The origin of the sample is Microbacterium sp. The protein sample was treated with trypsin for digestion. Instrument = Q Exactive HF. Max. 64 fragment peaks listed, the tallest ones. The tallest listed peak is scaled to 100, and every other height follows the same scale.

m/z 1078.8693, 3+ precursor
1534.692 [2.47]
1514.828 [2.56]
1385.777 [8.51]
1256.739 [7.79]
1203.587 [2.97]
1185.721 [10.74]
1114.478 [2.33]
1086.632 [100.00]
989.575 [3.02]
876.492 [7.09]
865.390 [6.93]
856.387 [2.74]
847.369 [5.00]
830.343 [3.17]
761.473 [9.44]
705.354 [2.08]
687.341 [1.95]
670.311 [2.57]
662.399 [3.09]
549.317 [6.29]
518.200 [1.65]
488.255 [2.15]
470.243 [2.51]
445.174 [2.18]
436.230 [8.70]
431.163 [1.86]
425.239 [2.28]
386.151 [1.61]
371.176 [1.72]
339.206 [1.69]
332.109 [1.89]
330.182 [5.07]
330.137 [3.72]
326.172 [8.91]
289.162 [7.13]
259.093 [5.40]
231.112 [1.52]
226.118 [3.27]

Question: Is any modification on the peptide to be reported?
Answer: Yes, report carbamidomethylation on C8.

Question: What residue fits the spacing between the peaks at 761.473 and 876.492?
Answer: Observed 115.019, residue mass 115.027, matched to aspartate (D).

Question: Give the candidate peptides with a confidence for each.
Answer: FTVSAAQC(+57.02)PQISEDWEEAVPLDVILFGGR, secure, 99%

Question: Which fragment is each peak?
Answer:
- 226.118: internal PQ
- 231.112: b2-H2O
- 259.093: internal EE
- 289.162: y3
- 326.172: internal PLD
- 330.182: b3-H2O
- 332.109: internal SED
- 339.206: internal PQI
- 386.151: internal QC(+57.02)P
- 425.239: internal VPLD
- 436.230: y4
- 445.174: internal WEE
- 488.255: b5-H2O
- 549.317: y5
- 662.399: y6
- 687.341: b7-H2O
- 705.354: b7
- 761.473: y7
- 847.369: b8-H2O
- 865.390: b8
- 876.492: y8
- 989.575: y9
- 1086.632: y10
- 1203.587: b11
- 1256.739: y12
- 1385.777: y13
- 1514.828: y14
- 1534.692: b14

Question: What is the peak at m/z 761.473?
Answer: Peak m/z 761.473 -> y7: the last 7 residues (VILFGGR), charge 1+.

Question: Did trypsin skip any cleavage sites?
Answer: None.

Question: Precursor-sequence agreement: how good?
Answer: The calculated m/z equals 1078.8640; accordingly, the error equals +4.9 ppm.